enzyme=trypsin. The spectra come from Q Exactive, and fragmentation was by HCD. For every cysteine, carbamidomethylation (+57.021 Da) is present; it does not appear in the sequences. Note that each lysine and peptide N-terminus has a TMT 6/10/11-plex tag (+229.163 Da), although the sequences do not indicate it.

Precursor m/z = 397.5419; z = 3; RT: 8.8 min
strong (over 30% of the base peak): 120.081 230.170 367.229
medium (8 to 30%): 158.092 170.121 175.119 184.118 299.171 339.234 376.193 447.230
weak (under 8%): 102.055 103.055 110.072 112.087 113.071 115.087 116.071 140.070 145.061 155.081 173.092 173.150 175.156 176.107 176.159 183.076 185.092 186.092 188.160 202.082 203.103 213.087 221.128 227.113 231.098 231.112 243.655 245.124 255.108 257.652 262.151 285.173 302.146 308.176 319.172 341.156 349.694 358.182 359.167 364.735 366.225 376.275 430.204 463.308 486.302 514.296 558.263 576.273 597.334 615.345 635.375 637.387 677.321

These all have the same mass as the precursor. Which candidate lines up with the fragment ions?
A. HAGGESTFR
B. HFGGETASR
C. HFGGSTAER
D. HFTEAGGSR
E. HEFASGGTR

Select D (HFTEAGGSR). Matched ions (b and y): 3 for A, 7 for B, 6 for C, 13 for D and 3 for E.

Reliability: 0.99
Assigned peaks: 175.119 y1, 262.151 y2, 319.172 y3, 376.193 y4, 447.230 y5, 576.273 y6, 677.321 y7, 367.229 b1, 184.118 b1(2+), 514.296 b2, 257.652 b2(2+), 615.345 b3, 308.176 b3(2+), 158.092 y1-17, 245.124 y2-17, 302.146 y3-17, 358.182 y4-18, 359.167 y4-17, 430.204 y5-17, 558.263 y6-18, 597.334 b3-18, 299.171 b3-18(2+), 339.234 a1, 486.302 a2, 145.061 int. GS, 202.082 int. GGS, 203.103 int. TE-28, 213.087 int. TE-18, 231.098 int. TE, 102.055 imm E, 110.072 imm H, 112.087 imm R-17, 120.081 imm F, 230.170 whole tag